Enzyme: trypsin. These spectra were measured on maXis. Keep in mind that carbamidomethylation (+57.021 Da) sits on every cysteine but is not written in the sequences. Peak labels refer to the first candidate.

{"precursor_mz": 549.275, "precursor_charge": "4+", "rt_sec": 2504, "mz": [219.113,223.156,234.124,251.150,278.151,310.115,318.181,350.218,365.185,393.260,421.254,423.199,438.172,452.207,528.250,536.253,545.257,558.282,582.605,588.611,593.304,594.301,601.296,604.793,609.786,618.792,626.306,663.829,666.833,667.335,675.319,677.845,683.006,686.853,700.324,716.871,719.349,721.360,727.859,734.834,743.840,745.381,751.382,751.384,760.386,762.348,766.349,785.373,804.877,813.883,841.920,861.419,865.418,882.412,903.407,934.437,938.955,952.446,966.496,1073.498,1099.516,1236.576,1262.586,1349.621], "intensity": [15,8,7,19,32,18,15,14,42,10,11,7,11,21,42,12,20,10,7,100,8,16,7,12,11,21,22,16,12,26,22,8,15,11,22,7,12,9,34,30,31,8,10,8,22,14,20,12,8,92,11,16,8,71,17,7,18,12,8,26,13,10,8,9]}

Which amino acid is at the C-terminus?
K = lysine.

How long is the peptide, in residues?
The peptide has 19 residues.

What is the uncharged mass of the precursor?
Evaluating 4 × (m/z − 1.00728) gives 2193.071 Da.

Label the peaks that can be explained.
b2 = 219.11, int IH-CO = 223.16, int IH = 251.15, y2 = 278.15, int HGD = 310.12, b3 = 318.18, int VIH = 350.22, y3 = 365.19, int AVIH = 421.25, int IHGD = 423.20, int HGDQ = 438.17, y4 = 528.25, y15(3+) = 588.61, y16(3+) = 626.31, y11(2+) = 663.83, b12(2+) = 667.34, y5 = 675.32, y18(3+) = 683.01, b13(2+) = 716.87, y12-NH3(2+) = 719.35, y12(2+) = 727.86, b14-H2O(2+) = 751.38, b14(2+) = 760.39, y6 = 762.35, y13(2+) = 785.37, y14-H2O(2+) = 804.88, y14(2+) = 813.88, y7 = 861.42, y15(2+) = 882.41, y16(2+) = 938.96, y9 = 1073.50

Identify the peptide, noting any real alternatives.
FAVIHGDQPRPDVSFYSMK
Match confidence: confident, 99%

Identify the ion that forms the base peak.
The m/z 588.611 peak is y15(3+), meaning the last 15 residues (HGDQPRPDVSFYSMK), charge 3+.

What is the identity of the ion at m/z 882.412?
m/z 882.412, ion y15(2+), the last 15 residues (HGDQPRPDVSFYSMK), charge 2+.